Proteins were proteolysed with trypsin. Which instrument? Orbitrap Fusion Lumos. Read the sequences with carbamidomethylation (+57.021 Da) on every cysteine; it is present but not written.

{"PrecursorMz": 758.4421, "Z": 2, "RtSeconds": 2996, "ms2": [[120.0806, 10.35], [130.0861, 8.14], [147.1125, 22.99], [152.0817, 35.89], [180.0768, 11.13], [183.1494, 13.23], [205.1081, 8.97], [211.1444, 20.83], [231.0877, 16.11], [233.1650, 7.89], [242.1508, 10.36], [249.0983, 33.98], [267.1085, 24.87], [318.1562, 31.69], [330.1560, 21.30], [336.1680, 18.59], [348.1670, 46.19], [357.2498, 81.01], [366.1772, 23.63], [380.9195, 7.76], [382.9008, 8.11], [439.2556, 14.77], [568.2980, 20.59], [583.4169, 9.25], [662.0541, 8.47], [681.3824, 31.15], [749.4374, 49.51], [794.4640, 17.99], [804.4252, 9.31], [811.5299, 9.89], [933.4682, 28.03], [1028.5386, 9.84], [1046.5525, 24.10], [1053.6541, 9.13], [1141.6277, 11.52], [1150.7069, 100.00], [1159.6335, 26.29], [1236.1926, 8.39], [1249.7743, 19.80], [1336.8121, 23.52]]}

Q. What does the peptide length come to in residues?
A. It has 13 residues.

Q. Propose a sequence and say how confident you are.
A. [+42.0106]-HSVPLEVELLPLK
Certainty: 0.85

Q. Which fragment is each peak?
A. 130.09 (y1-NH3) | 147.11 (y1) | 152.08 (a1) | 180.08 (b1) | 183.15 (internal PL-CO) | 211.14 (internal PL) | 249.10 (b2-H2O) | 267.11 (b2) | 348.17 (b3-H2O) | 357.25 (y3) | 366.18 (b3) | 439.26 (internal VPLE) | 568.30 (internal PLEVE) | 583.42 (y5) | 681.38 (internal PLEVEL) | 749.44 (parent-H2O(2+)) | 804.43 (b7) | 811.53 (y7) | 933.47 (b8) | 1028.54 (b9-H2O) | 1046.55 (b9) | 1053.65 (y9) | 1141.63 (b10-H2O) | 1150.71 (y10) | 1159.63 (b10) | 1249.77 (y11) | 1336.81 (y12)

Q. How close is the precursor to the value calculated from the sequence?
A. Calculated m/z: 758.4427; error: -0.8 ppm.

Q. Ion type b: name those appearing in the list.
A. b1, b2, b3, b7, b8, b9 and b10.